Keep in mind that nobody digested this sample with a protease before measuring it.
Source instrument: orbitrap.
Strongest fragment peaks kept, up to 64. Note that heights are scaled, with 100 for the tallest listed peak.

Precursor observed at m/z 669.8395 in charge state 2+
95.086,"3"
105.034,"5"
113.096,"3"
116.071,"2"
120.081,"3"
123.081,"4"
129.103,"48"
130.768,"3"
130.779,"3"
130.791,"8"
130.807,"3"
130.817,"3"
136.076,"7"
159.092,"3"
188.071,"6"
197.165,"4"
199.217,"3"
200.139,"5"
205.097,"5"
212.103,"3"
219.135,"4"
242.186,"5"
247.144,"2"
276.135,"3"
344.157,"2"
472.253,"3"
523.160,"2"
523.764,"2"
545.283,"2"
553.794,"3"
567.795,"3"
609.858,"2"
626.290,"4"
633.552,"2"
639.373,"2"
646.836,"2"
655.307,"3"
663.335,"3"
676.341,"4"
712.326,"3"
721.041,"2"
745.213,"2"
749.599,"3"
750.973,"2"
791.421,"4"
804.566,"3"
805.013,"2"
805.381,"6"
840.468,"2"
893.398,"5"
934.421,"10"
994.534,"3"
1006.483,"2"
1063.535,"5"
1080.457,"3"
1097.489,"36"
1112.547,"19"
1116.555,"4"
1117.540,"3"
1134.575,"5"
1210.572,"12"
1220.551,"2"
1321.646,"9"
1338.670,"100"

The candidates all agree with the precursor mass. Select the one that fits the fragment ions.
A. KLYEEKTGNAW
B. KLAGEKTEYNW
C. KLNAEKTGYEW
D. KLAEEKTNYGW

Pick A, KLYEEKTGNAW.

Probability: 0.99
Fragment matches:
205.097	y1+
276.135	y2+
676.341	y6+
805.381	y7+
934.421	y8+
1097.489	y9+
1210.572	y10+
242.186	b2+
663.335	b5+
791.421	b6+
1063.535	b9+
1134.575	b10+
567.795	b10++
1080.457	y9-NH3+
523.764	b9-NH3++
1116.555	b10-H2O+
1117.540	b10-NH3+
1338.670	parent+
344.157	TGNA internal
136.076	imm(Y)
159.092	imm(W)